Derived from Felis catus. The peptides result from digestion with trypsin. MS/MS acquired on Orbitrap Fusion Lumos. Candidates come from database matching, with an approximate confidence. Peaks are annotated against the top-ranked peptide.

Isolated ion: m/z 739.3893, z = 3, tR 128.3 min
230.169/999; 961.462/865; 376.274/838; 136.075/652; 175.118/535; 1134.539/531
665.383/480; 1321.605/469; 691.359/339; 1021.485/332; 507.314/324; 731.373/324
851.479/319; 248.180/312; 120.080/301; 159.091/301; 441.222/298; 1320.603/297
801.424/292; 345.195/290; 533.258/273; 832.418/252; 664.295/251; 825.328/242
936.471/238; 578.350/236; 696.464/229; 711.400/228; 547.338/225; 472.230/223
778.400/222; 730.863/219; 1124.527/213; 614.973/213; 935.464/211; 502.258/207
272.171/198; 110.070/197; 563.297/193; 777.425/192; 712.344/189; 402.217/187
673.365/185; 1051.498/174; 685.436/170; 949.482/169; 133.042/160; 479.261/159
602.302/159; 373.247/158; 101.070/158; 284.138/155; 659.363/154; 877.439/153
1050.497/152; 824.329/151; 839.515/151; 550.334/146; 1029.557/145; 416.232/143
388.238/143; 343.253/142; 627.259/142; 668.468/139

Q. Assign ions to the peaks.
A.
376.274 y1
507.314 y2
578.350 y3
665.383 y4
851.479 y6
936.471 y15^2
345.195 b1
731.373 b5
832.418 b6
961.462 b7
1124.527 b8
101.070 imm. Q
136.075 imm. Y
230.169 intact tag

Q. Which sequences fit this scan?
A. (tmt)-DLSADTEYQISVSAMK(tmt) (confidence 99%)
Probable second peptide in the scan: (tmt)-DAFQWGSPWR, charge 2, m/z 739.87; its peaks: y1 175.118, b2 416.232, b3 563.297, y5 602.302, b4 691.359, b5 877.439, b7 1021.485, y9 1134.539